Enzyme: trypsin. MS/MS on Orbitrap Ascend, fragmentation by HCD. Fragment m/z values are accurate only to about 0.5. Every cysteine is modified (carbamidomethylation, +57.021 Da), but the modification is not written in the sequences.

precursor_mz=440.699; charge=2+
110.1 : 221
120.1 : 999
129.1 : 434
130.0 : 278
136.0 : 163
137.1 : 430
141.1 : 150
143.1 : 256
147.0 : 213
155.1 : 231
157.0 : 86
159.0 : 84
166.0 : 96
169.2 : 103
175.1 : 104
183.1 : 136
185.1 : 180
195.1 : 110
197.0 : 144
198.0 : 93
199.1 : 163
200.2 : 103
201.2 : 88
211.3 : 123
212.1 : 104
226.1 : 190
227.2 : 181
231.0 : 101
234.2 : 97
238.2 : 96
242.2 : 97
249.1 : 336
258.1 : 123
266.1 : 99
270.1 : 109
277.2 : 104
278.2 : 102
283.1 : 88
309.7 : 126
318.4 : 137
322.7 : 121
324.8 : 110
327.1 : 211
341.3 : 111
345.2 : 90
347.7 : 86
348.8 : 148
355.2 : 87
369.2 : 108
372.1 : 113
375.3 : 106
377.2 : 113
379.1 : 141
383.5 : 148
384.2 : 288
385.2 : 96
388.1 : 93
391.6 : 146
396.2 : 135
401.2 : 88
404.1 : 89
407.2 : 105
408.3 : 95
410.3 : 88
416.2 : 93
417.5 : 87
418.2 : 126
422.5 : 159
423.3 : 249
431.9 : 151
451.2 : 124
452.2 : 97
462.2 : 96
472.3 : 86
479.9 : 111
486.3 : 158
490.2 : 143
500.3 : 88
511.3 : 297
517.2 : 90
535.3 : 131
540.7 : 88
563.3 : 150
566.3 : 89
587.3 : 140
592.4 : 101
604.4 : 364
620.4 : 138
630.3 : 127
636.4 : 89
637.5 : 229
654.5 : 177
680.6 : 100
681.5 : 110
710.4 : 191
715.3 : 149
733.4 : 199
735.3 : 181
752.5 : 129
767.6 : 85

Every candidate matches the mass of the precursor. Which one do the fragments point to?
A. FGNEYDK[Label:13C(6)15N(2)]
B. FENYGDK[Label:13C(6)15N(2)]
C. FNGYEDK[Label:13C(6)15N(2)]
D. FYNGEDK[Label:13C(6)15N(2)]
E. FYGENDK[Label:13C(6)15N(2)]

B fits best.

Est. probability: 99%
Peak annotations:
136.0 → immonium Y
137.1 → y1-H2O
155.1 → y1
249.1 → a2
270.1 → y2
277.2 → b2
327.1 → y3
431.9 → prec-H2O(2+)
490.2 → y4
604.4 → y5
733.4 → y6